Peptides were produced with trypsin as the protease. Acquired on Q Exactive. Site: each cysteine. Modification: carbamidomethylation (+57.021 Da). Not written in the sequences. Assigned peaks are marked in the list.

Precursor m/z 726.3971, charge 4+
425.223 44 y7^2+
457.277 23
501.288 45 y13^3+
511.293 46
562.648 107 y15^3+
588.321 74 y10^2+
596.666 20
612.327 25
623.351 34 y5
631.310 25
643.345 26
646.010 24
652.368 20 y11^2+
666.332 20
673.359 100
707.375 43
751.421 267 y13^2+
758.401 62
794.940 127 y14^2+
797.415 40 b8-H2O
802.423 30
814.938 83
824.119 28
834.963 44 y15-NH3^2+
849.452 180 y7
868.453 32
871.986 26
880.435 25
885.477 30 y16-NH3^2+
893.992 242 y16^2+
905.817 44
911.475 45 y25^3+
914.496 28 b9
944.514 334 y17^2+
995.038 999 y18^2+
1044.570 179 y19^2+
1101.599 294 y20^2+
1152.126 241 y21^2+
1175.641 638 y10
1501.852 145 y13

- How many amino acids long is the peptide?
  A total of 27 residues.

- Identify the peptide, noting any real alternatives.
  AVLNTTTNVTTTPSPTKPTKPETFISR - 99%

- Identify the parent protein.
  Acetolactate synthase, chloroplastic (ALS, P17597), residues 64 to 90; the same sequence is also encoded elsewhere (other genes: 2).

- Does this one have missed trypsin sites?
  No.